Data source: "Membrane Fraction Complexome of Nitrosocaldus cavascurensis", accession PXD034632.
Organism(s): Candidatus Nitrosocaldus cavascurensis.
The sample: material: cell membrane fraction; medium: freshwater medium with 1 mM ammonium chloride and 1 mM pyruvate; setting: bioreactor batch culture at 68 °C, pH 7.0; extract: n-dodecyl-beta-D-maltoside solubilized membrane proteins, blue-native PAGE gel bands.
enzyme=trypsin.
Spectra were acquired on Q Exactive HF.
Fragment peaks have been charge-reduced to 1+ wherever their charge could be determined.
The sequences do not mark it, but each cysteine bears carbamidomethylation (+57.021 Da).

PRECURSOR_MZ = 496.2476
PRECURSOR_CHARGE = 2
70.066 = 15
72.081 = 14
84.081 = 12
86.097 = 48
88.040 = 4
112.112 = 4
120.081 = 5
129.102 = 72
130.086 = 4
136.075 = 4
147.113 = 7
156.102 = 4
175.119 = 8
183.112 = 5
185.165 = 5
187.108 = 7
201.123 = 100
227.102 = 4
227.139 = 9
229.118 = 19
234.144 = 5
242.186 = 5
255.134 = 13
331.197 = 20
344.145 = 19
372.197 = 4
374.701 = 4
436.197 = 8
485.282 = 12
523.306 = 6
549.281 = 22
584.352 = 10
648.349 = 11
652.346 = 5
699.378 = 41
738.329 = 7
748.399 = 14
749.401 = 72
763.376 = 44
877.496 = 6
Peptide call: DIDVLM(+15.99)NR, probability 99%
Modifications: oxidation on M6; Theoretical neutral mass: 990.4804 Da; Explained intensity: 54%; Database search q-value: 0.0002; From protein: Protoheme IX farnesyltransferase (ctaB, A0A2K5APY4); Organism: Candidatus Nitrosocaldus; Measured neutral mass: 990.481 Da; Order not fixed by the main ion series: D1-I2, M6-N7
What each peak is: imm(V) at 72.081; imm(L/I) at 86.097; a1 at 88.040; y1 at 175.119; a2 at 201.123; b2 at 229.118; b3 at 344.145; y3-CH4SO at 372.197; y3 at 436.197; y4-CH4SO at 485.282; y4 at 549.281; y5-CH4SO at 584.352; y5 at 648.349; y6-CH4SO at 699.378; y6 at 763.376